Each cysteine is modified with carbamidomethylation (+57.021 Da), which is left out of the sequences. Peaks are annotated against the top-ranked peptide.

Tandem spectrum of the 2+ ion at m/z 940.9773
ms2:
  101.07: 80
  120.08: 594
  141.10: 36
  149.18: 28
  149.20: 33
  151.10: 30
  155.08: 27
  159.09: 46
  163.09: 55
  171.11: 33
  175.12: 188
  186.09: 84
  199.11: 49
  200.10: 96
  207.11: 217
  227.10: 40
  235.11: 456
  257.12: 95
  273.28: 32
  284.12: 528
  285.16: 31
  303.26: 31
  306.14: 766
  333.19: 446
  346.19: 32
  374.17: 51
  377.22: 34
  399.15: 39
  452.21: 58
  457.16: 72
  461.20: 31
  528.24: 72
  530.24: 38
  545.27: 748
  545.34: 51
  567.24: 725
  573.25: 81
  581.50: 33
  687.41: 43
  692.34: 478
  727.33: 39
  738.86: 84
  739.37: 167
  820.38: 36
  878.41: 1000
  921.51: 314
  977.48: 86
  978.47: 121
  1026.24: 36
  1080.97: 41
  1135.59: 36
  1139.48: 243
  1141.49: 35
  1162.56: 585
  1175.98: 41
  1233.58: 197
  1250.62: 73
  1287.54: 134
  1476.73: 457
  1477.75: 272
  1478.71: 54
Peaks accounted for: 120.08: imm F, 175.12: y1, 207.11: a2, 235.11: b2, 306.14: b3, 457.16: internal PEDD, 545.34: y5, 687.41: y7, 738.86: y14^2+, 921.51: y9, 1135.59: y11, 1250.62: y12, 1476.73: y14
Sequence: SFAVPEDDVFSAASVLAR [high]
Calculated monoisotopic mass: 1879.9316 Da
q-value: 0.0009
Protein match: Acetyl-CoA carboxylase, putative (Tb08.10K10.720, Q57YR7)
Stretches of unproven order: S1-F2, P5-E6, D8-V9, F10-S11, S14-A17

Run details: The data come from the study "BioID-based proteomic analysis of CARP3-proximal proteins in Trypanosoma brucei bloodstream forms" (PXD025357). Species: Trypanosoma brucei. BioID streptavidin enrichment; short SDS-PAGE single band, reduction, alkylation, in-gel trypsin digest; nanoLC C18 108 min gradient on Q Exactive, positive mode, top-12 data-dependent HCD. Sample details: material: cells; time: bloodstream form. Proteolytic enzyme: trypsin. Spectra from Q Exactive. These are deconvoluted peaks, so an ion of higher charge, the precursor included, can appear at its 1+ m/z.